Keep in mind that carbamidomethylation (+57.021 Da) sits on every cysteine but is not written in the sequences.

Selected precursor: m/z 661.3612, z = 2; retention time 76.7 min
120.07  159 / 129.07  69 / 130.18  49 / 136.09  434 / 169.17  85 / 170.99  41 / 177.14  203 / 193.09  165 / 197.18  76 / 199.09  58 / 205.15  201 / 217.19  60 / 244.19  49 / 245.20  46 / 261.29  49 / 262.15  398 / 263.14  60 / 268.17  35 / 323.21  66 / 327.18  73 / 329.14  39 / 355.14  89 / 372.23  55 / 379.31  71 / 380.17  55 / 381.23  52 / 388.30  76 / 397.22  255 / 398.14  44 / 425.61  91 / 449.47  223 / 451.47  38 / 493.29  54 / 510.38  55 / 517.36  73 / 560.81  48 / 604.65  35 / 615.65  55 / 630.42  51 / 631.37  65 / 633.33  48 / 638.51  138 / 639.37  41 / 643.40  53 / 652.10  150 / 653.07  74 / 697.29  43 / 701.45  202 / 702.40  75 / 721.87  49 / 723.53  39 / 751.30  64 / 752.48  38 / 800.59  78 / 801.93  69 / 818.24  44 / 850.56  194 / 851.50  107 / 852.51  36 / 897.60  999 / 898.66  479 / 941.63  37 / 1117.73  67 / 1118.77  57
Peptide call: GFGYPVALEGALK (99%)
PTMs: none
Elemental formula: C63H96N14O17
Monoisotopic mass: 1320.7078 Da
Explained intensity: 59%
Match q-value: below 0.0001
Protein match: glutamine--fructose-6-phosphate transaminase (isomerizing) (TGME49_231350, S8F2U3)
Protein's organism: Toxoplasma gondii
Neutral mass: 1320.708 Da
Order not shown by the fragments: G1-F2, G10-K13
Peak assignments: 897.60 is y9 | 898.66 is y9 isotope | 136.09 is imm Y | 262.15 is b3 | 397.22 is a4 | 449.47 is y9^2 | 177.14 is a2 | 701.45 is y7 | 205.15 is b2 | 120.07 is imm F | 800.59 is y8 | 388.30 is y4 | 702.40 is y7 isotope | 517.36 is y5 | 129.07 is y1-H2O | 1117.73 is y11 | 1118.77 is y11 isotope | 630.42 is y6 | 244.19 is b3-H2O

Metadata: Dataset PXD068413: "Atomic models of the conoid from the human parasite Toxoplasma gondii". Sample organism: Toxoplasma gondii. The digestion used trypsin. What were the spectra measured on? Orbitrap Eclipse. Fragment tolerance: 0.5 m/z.